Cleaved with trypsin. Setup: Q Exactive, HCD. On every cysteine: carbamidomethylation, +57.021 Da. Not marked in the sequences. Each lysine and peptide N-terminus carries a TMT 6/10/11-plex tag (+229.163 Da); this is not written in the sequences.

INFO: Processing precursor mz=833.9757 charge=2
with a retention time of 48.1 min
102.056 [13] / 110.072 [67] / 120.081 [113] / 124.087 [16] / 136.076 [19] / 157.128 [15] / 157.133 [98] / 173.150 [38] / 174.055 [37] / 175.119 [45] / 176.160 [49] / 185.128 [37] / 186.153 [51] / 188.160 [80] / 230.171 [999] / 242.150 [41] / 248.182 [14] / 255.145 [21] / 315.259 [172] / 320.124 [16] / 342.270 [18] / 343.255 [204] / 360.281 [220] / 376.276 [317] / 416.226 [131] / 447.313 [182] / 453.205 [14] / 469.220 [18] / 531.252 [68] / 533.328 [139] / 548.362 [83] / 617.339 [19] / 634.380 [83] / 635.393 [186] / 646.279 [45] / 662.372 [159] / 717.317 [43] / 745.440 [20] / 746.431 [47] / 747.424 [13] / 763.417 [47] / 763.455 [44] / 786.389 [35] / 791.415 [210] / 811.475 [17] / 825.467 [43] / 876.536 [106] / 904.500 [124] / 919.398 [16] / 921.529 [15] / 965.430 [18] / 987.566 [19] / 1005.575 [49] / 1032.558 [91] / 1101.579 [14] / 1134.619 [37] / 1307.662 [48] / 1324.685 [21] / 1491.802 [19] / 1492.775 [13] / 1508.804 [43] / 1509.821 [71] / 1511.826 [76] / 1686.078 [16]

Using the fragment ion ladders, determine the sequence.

At charge 2+, a precursor m/z of 833.9757 gives a neutral mass of 1665.937 Da.

Reading the y ions from the C-terminus, with water plus a proton (19.018) as the start:
y1 376.276: +357.258 = K(+229.16)
y2 447.313: +71.037 = A
y3 548.362: +101.049 = T
y4 635.393: +87.031 = S
y5 763.455: +128.062 = Q
y6 876.536: +113.081 = L/I
y7 1005.575: +129.039 = E
y8 1134.619: +129.044 = E
y9 1324.685: +190.066 = W(+3.99)
The whole peptide (MH+) lies 342.26 above the last y ion, matching L/I with the terminal +229.16

b ions in order from the N-terminus, measured from a proton (1.007):
b1 343.255: +342.248 = L/I with the terminal +229.16
b2 533.328: +190.073 = W(+3.99)
b3 662.372: +129.044 = E
b4 791.415: +129.043 = E
b5 904.500: +113.085 = L/I
b6 1032.558: +128.058 = Q

So the match is LW(kyn)EELQSTAK, and its mass works out to 1665.934 Da. The ladders do not distinguish L from I.

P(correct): 0.90
Matched peaks: [(102.056, "Imm-E"), (230.171, "intact tag"), (242.150, "internal-LQ"), (315.259, "a(1)"), (320.124, "internal-W(kyn)E"), (343.255, "b(1)"), (376.276, "y(1)"), (447.313, "y(2)"), (533.328, "b(2)"), (548.362, "y(3)"), (634.380, "a(3)"), (635.393, "y(4)"), (662.372, "b(3)"), (745.440, "y(5)-H2O"), (746.431, "y(5)-NH3"), (763.417, "a(4)"), (763.455, "y(5)"), (791.415, "b(4)"), (825.467, "parent-NH3++"), (876.536, "y(6)"), (904.500, "b(5)"), (987.566, "y(7)-H2O"), (1005.575, "y(7)"), (1032.558, "b(6)"), (1101.579, "b(7)-H2O"), (1134.619, "y(8)"), (1307.662, "y(9)-NH3"), (1324.685, "y(9)")]